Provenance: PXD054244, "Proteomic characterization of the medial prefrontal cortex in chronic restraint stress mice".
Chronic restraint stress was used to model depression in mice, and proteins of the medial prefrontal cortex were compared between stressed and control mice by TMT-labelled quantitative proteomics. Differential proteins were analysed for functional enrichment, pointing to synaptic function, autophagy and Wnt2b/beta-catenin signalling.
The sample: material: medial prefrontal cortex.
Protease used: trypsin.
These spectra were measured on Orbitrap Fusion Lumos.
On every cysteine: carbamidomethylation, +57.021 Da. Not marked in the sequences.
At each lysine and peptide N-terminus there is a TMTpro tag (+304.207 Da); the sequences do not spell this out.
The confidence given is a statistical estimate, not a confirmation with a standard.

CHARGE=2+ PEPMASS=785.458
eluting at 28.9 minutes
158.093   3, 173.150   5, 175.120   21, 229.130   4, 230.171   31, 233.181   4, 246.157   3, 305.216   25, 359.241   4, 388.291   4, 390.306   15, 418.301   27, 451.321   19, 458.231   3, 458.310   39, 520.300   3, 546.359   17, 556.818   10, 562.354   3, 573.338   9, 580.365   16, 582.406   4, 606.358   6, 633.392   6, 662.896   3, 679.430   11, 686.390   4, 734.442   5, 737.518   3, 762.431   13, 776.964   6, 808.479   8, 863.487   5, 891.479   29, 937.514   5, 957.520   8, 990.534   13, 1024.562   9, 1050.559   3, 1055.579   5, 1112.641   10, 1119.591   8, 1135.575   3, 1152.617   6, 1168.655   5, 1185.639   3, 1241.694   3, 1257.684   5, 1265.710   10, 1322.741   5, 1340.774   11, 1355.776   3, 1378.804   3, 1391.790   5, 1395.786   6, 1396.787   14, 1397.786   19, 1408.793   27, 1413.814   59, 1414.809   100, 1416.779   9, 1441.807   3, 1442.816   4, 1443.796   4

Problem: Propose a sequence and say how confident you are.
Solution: LQSEEVEK
Probability: 0.99

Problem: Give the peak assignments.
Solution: whole tag at 305.216; a1 at 390.306; b1 at 418.301; y1 at 451.321; b2 at 546.359; y2-H2O at 562.354; y2 at 580.365; b3 at 633.392; y3 at 679.430; a4 at 734.442; b4 at 762.431; y4 at 808.479; a5 at 863.487; b5 at 891.479; y5 at 937.514; b6 at 990.534; y6 at 1024.562; b7 at 1119.591; y7-NH3 at 1135.575; y7 at 1152.617

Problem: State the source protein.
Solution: Calcium/calmodulin-dependent protein kinase type IV (Camk4, P08414), residues 394 to 401.

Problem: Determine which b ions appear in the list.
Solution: b1, b2, b3, b4, b5, b6 and b7.

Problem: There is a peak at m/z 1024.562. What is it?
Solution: The ion y6 gives the peak at m/z 1024.562; it corresponds to the last 6 residues (SEEVEK), charge 1+.